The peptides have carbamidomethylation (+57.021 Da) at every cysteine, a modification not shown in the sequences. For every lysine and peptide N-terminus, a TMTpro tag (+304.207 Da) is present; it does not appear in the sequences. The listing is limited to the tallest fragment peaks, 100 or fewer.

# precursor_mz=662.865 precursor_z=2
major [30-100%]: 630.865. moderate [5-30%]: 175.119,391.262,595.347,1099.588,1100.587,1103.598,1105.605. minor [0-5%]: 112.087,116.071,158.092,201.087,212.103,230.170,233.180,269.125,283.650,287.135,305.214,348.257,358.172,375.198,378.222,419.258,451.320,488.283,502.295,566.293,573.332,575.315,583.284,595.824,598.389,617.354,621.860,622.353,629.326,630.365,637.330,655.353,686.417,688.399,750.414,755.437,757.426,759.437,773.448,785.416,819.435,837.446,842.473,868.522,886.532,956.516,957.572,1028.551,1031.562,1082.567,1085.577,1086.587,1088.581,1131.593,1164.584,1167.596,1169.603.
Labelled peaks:
* 112.09 = imm(R-NH3)
* 158.09 = y1-NH3
* 175.12 = y1
* 287.14 = y2-NH3
* 305.21 = tag ion
* 358.17 = y3-NH3
* 375.20 = y3
* 391.26 = a1
* 419.26 = b1
* 488.28 = y4
* 502.30 = b2-CH4SO
* 566.29 = b2
* 573.33 = b3-CH4SO
* 575.32 = y5
* 630.87 = p-CH4SO²⁺
* 637.33 = b3
* 686.42 = b4-CH4SO
* 688.40 = y6
* 750.41 = b4
* 759.44 = y7
* 773.45 = b5-CH4SO
* 819.44 = b5-H2O
* 837.45 = b5
* 842.47 = y8-CH4SO
* 886.53 = b6-CH4SO
* 957.57 = b7-CH4SO
Peptide call: NM(ox)ALSIAER 99%
Mods: oxidation on M2; Molecular formula: C49[13C]7H98N14[15N]2O18S; Calculated monoisotopic mass: 1323.7141 Da; Share of listed intensity explained: 54%; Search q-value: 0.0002; Protein match: Nuclear pore complex protein Nup93 (NUP93, Q8N1F7); Taxon: Homo sapiens; Measured neutral mass: 1323.715 Da; Order taken from the database: A7-E8

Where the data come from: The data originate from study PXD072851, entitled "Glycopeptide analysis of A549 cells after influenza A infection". Sample conditions: organism: Homo sapiens; influenza A virus; strain: A549; material: cells; fraction: F14. Protease for the digest: trypsin. Fragmentation used: HCD.